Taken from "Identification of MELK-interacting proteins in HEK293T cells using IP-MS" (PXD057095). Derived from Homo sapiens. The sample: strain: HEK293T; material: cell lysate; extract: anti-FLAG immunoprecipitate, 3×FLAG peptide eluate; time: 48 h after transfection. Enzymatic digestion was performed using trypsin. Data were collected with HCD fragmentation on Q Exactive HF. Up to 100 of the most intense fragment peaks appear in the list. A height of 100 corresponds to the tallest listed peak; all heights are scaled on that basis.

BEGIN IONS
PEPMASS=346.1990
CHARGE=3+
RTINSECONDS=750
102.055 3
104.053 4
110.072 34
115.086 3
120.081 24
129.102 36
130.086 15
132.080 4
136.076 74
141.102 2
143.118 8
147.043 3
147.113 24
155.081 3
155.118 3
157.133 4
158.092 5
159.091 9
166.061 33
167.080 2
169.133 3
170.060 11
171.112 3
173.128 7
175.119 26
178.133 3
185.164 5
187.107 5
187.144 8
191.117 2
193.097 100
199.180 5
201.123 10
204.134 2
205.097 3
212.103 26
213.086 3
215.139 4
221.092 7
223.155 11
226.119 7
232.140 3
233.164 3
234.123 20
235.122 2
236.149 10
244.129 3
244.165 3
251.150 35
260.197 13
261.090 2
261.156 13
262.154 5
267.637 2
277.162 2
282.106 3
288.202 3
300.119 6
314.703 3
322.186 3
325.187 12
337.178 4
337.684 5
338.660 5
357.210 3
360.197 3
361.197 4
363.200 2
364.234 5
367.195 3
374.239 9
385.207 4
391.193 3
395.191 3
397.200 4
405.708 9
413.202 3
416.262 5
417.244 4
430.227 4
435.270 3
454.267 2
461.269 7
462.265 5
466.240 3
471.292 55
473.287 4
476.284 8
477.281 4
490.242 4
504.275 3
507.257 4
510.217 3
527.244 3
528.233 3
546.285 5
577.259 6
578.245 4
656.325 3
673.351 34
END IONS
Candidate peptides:
#1 LHLDSNPLK [55%]
#2 LHLDSPNLK [35%]
The peaks leave doubt about the order of one residue pair.
Observed mass: 1035.575 Da
Fragment assignments under the best match:
- 471.292: y4
- 129.102: y1-H2O
- 251.150: b2
- 673.351: y6
- 110.072: imm. H
- 147.113: y1
- 130.086: y1-NH3
- 260.197: y2
- 325.187: int NPL
- 223.155: a2
- 236.149: y4 2+
- 364.234: b3
- 337.178: y6 2+
- 385.207: y7-NH3 2+
- 656.325: y6-NH3
- 454.267: y4-NH3